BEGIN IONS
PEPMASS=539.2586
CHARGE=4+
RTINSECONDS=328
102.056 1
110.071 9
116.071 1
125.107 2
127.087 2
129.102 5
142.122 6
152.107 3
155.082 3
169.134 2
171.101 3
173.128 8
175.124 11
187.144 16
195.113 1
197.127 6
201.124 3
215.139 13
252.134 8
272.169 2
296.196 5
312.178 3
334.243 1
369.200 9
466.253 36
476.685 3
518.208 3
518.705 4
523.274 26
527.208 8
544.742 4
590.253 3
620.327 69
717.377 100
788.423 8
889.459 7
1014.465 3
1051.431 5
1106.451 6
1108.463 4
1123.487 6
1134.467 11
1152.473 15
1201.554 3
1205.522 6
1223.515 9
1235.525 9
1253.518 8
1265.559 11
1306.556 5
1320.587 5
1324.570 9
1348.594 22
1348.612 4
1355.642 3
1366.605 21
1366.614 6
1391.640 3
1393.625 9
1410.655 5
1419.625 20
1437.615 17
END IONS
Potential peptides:
1. LTVASHEEM[Oxidation]HNTAPPGPGHR: 99%
Mods: oxidation on M9
Chemical formula: C90H140N30O30S
Error: -0.9 ppm
Bonds covered: 10 of 19
Observed mass: 2153.005 Da
Peak identities: 717.38 -> y7 | 620.33 -> y6 | 466.25 -> y4 | 523.27 -> y5 | 1348.59 -> b12-H2O | 1366.61 -> b12 | 1419.63 -> b13-H2O | 187.14 -> a2 | 215.14 -> b2 | 1265.56 -> b11 | 369.20 -> y3 | 110.07 -> immonium H | 252.13 -> internal PPG | 788.42 -> y8 | 173.13 -> internal TV-CO | 889.46 -> y9 | 197.13 -> b2-H2O | 296.20 -> b3-H2O | 201.12 -> internal TV | 1014.47 -> b9 | 312.18 -> y2 | 155.08 -> internal PG | 1201.55 -> b11-CH4SO | 127.09 -> internal PG-CO | 102.06 -> immonium E | 195.11 -> internal PP

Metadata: Digestion enzyme: trypsin.